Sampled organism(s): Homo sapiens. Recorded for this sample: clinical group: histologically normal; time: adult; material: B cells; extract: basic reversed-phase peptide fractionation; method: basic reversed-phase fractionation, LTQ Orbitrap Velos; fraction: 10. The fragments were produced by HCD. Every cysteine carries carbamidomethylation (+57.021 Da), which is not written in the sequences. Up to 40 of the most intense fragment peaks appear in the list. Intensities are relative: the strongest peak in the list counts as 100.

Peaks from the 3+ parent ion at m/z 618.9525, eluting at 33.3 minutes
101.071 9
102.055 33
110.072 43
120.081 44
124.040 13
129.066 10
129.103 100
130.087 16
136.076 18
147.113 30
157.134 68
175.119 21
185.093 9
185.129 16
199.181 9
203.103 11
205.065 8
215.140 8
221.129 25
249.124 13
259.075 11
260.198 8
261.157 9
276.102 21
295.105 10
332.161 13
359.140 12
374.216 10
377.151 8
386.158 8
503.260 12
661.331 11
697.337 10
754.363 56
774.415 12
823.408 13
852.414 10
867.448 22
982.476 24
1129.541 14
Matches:
1. AGM[+15.9949]TFTTFDLGGHEQAR, probability 0.99
PTMs: oxidation on M3
Formula: C79H119N23O27S
Theoretical neutral mass: 1853.8366 Da
Mass error: -0.5 ppm
Matched intensity: 44%
Measured neutral mass: 1853.836 Da
Order not fixed by the main ion series: A1-G2, F5-T7, G12-H13, Q15-A16
Marked peaks: 754.363 y7, 120.081 imm. F, 110.072 imm. H, 102.055 imm. E, 982.476 y9, 867.448 y8, 276.102 b3, 175.119 y1, 1129.541 y10, 359.140 b4-H2O, 503.260 y4, 374.216 y3, 129.066 b2, 697.337 y6, 101.071 a2, 377.151 b4